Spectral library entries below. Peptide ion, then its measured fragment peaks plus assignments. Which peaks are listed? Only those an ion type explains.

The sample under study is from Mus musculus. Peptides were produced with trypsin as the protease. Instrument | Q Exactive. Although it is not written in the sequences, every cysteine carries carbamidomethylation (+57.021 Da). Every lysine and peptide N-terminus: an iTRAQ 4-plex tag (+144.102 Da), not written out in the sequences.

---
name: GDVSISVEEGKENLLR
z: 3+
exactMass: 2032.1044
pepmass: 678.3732
productMz: [145.11, 158.09, 175.12, 288.20, 317.16, 416.23, 485.25, 487.30, 503.26, 616.34, 685.36, 973.59, 1231.68]
i: [50.70, 20.37, 100.00, 32.01, 73.04, 35.42, 39.72, 29.65, 44.91, 20.75, 30.36, 25.35, 20.79]
label: ["cleaved tag", "y1-NH3", "y1", "y2", "b2", "b3", "b4-H2O", "y7²⁺", "b4", "b5", "b6-H2O", "y7", "y9"]
Assignment confidence: very high

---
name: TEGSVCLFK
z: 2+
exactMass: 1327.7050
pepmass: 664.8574
productMz: [120.08, 145.11, 218.16, 246.16, 291.21, 375.20, 432.22, 438.28, 491.26, 501.24, 519.25, 551.37, 600.31, 618.32, 711.40, 778.35, 810.47, 954.52, 1083.57]
i: [14.87, 59.80, 16.16, 23.46, 100.00, 7.37, 7.14, 52.52, 8.02, 15.04, 19.41, 15.82, 9.86, 10.46, 27.75, 10.88, 7.07, 12.96, 7.25]
label: ["F immonium", "cleaved tag", "a1", "b1", "y1", "b2", "b3", "y2", "a4", "b4-H2O", "b4", "y3", "b5-H2O", "b5", "y4", "b6", "y5", "y7", "y8"]
Assignment confidence: very high

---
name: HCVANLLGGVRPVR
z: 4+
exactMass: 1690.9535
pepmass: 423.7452
productMz: [110.07, 133.04, 145.11, 175.12, 186.09, 221.60, 271.14, 282.17, 370.73, 371.24, 427.27, 441.24, 442.20, 483.81, 510.32, 540.84, 541.27, 574.31, 576.35, 612.30, 723.43, 726.35, 836.51]
i: [100.00, 16.10, 22.01, 50.34, 11.47, 15.34, 14.79, 18.98, 60.25, 34.94, 51.07, 34.20, 43.36, 18.93, 11.88, 21.31, 17.76, 11.85, 13.26, 13.33, 51.95, 19.87, 12.96]
label: ["H immonium", "C(cam) immonium", "cleaved tag", "y1", "internal-AN", "b2²⁺", "b3²⁺", "b1", "y7²⁺", "y3", "y8²⁺", "b11³⁺", "b2", "y9²⁺", "y4-NH3", "y10²⁺", "b3", "b10-H2O²⁺", "y11²⁺", "b4", "y7-NH3", "b5", "y8-NH3"]
Assignment confidence: very high